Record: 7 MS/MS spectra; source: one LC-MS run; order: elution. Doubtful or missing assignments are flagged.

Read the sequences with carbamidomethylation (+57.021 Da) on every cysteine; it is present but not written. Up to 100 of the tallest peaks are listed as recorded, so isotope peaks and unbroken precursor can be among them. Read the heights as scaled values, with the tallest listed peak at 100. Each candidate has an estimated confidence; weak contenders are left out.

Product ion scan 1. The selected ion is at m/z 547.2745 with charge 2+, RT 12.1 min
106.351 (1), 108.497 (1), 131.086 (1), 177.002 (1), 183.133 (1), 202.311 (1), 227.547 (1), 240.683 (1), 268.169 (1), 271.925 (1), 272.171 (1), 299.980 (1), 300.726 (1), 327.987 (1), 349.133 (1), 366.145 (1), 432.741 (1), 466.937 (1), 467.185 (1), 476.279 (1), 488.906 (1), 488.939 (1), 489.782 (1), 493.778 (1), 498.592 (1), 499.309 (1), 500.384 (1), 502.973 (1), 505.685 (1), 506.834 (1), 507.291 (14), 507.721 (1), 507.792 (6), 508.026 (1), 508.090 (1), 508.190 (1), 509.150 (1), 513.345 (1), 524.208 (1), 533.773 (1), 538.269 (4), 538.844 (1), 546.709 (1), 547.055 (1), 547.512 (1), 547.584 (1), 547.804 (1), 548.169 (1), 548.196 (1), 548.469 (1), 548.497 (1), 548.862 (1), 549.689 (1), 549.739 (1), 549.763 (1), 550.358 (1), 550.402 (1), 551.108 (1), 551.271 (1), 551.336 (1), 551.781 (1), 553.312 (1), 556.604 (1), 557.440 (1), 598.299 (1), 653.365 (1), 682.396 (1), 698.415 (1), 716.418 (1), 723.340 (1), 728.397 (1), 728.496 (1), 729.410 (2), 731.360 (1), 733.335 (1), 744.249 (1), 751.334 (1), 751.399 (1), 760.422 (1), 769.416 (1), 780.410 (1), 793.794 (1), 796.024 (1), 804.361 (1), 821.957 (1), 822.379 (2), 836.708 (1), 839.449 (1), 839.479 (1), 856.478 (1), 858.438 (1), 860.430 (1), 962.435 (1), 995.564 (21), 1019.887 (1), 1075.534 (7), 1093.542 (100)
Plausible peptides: {"GGDIS(ph)KIAPR": "uncertain, 60%", "something else": "uncertain, 40%"}
Ions assigned:
y2: 272.17
y6: 751.40
y7(2+): 432.74
b7: 751.33
b8: 822.38
b7-98: 653.37
b7-18: 733.34
b8-18: 804.36
a7: 723.34
precursor-18(2+): 538.27
precursor: 1093.54

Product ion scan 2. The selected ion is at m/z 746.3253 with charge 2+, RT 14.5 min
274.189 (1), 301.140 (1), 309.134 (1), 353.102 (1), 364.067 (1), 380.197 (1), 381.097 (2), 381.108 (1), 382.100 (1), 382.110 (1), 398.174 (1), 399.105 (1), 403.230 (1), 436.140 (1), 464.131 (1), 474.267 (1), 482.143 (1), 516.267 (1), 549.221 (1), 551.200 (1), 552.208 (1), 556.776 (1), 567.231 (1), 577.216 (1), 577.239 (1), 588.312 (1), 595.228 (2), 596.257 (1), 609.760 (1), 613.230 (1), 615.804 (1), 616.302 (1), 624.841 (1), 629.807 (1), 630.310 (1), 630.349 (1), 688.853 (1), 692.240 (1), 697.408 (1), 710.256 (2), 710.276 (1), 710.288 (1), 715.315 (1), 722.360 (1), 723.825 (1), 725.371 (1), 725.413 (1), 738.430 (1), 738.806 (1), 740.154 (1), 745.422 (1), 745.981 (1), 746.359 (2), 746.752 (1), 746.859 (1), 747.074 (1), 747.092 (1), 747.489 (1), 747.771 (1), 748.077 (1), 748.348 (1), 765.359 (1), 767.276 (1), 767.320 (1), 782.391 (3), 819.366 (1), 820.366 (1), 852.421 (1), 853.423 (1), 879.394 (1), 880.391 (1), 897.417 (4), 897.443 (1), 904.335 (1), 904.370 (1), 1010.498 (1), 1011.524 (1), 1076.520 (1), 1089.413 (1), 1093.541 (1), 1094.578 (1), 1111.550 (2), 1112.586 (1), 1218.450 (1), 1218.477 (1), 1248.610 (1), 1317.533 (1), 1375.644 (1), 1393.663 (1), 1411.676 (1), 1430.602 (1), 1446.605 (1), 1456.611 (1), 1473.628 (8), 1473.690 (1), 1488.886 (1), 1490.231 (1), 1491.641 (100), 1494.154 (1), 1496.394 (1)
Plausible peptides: not identified

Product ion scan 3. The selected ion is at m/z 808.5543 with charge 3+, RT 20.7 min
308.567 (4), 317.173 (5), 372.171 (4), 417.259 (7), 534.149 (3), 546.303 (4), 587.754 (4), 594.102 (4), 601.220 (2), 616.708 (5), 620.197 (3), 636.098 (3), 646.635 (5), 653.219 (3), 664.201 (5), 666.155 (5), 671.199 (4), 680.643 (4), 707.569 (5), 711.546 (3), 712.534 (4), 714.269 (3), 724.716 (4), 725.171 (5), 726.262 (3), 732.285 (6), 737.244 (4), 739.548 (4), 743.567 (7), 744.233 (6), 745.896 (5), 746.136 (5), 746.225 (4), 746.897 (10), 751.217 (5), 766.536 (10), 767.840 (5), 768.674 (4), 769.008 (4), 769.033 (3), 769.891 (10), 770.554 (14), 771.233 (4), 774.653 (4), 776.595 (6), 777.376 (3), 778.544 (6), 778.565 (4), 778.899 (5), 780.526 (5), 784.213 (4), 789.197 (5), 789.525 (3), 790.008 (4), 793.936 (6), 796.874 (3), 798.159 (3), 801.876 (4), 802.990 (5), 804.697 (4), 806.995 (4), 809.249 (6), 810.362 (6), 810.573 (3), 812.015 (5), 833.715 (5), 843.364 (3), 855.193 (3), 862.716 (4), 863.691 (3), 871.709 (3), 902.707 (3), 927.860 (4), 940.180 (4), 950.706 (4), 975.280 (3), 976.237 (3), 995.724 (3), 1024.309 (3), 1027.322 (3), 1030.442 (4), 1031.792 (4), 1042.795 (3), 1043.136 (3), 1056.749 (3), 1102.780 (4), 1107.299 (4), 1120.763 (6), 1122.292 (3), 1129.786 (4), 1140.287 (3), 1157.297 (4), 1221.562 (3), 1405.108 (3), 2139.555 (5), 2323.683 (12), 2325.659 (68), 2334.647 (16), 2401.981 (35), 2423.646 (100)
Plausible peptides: unassigned

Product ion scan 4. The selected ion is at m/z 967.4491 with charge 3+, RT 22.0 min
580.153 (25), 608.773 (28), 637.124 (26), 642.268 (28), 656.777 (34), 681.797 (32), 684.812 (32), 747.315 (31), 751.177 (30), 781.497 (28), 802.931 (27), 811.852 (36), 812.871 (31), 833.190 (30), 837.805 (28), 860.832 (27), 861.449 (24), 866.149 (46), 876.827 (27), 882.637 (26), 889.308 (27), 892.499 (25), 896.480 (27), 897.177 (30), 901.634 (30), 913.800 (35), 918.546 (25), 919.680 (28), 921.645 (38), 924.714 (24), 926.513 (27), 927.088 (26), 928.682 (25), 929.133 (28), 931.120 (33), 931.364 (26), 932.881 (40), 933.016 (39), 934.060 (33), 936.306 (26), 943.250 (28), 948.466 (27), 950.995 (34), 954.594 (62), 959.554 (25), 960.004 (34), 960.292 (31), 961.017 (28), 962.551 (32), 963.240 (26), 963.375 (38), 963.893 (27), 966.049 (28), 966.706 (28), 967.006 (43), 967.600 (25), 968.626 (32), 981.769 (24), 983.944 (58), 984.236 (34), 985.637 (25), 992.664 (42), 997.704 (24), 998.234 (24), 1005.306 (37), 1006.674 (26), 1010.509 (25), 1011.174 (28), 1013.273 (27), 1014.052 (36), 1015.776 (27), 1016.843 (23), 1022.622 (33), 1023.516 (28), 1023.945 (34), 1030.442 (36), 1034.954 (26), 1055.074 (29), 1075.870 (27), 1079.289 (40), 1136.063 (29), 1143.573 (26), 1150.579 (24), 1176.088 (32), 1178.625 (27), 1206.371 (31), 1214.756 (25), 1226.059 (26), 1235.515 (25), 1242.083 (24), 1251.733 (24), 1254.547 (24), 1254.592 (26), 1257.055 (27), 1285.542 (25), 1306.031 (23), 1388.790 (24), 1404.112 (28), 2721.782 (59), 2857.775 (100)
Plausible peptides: no confident match

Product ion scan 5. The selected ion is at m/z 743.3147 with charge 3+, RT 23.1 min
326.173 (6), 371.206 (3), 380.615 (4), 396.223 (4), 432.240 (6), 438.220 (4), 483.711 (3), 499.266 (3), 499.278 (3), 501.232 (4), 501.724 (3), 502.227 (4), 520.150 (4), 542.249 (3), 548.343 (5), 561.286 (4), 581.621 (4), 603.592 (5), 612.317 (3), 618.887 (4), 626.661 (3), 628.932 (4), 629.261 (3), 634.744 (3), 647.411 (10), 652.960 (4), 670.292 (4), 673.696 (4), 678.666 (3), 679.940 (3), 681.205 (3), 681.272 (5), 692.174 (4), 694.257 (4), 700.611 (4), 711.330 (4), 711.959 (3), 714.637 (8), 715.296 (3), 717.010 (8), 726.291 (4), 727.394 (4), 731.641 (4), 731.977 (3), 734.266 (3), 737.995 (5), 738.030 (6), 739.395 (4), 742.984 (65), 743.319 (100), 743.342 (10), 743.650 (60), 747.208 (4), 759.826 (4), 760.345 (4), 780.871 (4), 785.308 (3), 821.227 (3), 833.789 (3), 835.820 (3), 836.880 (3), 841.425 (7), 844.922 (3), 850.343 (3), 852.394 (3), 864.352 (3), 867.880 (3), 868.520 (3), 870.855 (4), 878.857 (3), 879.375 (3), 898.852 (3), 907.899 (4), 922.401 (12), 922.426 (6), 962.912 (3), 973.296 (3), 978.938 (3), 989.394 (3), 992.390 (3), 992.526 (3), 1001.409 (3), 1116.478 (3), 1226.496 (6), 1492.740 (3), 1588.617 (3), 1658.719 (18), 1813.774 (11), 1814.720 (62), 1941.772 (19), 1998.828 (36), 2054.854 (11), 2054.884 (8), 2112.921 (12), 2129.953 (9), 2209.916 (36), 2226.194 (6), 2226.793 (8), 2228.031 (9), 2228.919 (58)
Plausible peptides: no reliable match

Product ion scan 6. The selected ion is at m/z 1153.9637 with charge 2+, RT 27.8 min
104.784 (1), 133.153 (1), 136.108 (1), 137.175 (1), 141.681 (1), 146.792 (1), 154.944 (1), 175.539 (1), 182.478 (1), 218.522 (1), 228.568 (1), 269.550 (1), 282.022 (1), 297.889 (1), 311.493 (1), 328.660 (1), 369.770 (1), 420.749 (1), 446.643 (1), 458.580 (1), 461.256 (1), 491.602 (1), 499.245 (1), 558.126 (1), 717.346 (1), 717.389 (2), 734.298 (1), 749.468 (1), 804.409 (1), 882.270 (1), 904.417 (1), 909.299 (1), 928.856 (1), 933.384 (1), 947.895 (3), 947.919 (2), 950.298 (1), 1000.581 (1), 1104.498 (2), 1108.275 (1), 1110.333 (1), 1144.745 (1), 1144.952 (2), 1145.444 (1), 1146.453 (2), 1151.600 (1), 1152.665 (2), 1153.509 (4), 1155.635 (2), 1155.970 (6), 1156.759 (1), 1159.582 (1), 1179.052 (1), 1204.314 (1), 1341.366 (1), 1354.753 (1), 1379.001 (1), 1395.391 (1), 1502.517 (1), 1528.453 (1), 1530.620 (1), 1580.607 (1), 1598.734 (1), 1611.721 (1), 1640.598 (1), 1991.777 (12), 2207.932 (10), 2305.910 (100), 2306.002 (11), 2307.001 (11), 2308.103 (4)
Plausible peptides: not identified

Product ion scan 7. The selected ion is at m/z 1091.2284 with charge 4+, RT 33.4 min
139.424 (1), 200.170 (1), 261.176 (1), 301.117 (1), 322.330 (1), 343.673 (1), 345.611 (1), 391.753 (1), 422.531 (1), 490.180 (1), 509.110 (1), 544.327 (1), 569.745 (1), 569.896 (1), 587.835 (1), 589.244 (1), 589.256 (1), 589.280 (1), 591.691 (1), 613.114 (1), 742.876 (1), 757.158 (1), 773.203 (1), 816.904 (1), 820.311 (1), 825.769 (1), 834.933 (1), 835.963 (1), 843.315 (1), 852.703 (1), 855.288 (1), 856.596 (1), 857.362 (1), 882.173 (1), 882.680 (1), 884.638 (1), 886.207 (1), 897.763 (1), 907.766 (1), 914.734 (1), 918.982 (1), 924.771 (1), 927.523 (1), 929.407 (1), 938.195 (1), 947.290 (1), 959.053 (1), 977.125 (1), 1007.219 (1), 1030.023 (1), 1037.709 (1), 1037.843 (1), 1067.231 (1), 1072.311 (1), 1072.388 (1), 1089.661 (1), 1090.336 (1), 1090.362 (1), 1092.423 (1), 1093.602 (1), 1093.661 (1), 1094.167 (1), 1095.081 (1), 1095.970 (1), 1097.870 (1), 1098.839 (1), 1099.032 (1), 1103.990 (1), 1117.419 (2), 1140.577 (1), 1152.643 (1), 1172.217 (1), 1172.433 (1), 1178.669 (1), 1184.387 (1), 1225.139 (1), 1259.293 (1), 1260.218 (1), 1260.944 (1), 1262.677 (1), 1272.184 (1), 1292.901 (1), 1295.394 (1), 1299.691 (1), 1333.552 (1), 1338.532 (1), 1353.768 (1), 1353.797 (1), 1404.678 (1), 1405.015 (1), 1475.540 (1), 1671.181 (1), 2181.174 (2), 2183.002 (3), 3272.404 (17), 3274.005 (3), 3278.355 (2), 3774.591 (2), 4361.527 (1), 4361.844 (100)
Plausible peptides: unidentified

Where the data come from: Source species: Homo sapiens. The sample: strain: HEK293T; material: cell lysate; extract: TiO2 phosphopeptide enrichment. The protease used was trypsin.